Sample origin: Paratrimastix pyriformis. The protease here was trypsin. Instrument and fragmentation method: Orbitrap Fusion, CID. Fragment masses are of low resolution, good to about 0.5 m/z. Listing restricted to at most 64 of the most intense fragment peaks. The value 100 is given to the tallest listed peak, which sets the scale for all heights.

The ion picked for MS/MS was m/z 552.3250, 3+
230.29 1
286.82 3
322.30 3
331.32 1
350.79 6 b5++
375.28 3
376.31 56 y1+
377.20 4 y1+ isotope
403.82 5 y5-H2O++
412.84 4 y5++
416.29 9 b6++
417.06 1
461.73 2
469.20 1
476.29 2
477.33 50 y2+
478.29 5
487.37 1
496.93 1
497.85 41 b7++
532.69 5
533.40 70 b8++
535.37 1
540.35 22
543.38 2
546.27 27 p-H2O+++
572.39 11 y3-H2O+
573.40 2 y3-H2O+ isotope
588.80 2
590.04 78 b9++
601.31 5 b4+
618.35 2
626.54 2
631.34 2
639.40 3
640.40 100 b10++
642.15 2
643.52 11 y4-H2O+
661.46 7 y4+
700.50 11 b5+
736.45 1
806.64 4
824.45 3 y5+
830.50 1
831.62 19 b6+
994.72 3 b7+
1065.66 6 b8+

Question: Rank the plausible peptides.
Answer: [TMT6plex]-GTVNVMYALTK[TMT6plex]
Probability: 99%

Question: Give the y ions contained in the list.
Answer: y1, y2, y4 and y5.

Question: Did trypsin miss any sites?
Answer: No site was missed.

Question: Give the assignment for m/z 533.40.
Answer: Ion: b8++. m/z: 533.40. Corresponds to the first 8 residues (GTVNVMYA), charge 2+.

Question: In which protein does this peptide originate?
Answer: 40S ribosomal protein S18 (PAPYR_10026, A0ABQ8U6V7), residues 78 to 88.